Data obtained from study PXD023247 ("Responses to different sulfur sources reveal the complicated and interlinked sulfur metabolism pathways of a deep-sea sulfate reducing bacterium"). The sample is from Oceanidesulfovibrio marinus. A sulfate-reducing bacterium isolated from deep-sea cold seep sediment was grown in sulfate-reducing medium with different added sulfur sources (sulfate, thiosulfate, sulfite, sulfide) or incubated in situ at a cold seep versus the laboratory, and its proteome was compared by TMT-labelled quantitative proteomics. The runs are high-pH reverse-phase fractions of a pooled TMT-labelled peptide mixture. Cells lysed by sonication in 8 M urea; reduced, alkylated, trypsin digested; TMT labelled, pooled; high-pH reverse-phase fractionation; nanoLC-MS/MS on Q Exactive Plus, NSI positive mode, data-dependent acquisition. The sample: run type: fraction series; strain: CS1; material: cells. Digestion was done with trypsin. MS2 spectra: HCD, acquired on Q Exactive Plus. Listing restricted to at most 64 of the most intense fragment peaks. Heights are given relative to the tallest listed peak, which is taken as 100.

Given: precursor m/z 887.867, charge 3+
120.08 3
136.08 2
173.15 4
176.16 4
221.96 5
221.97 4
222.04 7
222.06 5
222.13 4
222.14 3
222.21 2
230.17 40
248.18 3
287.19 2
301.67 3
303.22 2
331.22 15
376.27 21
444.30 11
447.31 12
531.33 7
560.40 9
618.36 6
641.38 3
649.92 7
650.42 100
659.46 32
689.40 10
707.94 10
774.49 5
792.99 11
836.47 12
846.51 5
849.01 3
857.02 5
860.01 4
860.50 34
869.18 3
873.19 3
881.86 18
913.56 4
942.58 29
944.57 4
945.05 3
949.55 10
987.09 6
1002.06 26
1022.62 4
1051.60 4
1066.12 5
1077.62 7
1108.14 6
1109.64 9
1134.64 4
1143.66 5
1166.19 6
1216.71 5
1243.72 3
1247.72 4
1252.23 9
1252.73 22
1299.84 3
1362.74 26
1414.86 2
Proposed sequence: [TMT6plex]-TLSSAFLQGIDK[TMT6plex]PADVLAK[TMT6plex]
Confidence in the match: almost certain, 99%
Modified residues: a TMT 6/10/11-plex tag on the N-terminus, a TMT 6/10/11-plex tag on K12 and a TMT 6/10/11-plex tag on K19 | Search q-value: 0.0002 | Protein match: Type I-E CRISPR-associated protein Cas7/Cse4/CasC (cas7e, A0ABX6ND85) | Location: 327-345 | Stretches of unproven order: P13-A14
Matched peaks:
ion	m/z
y1	376.27
y2	447.31
y3	560.40
y4	659.46
y5	774.49
y7	942.58
y8	1299.84
y8 2+	650.42
y9	1414.86
y9 2+	707.94
y11 2+	792.99
y12 2+	857.02
y13 2+	913.56
y14 2+	987.09
y15 2+	1022.62
y16 2+	1066.12
y17 2+	1109.64
y18 2+	1166.19
b1	331.22
b2	444.30
b3	531.33
b4	618.36
b5	689.40
b6	836.47
b7	949.55
b8	1077.62
b9	1134.64
b10	1247.72
b11	1362.74
b12 2+	860.50
b15 2+	1002.06
b16 2+	1051.60
b17 2+	1108.14
b18 2+	1143.66
a1	303.22
precursor-H2O 3+	881.86
int DK[TMT6plex]PA	641.38
imm F	120.08
whole tag	230.17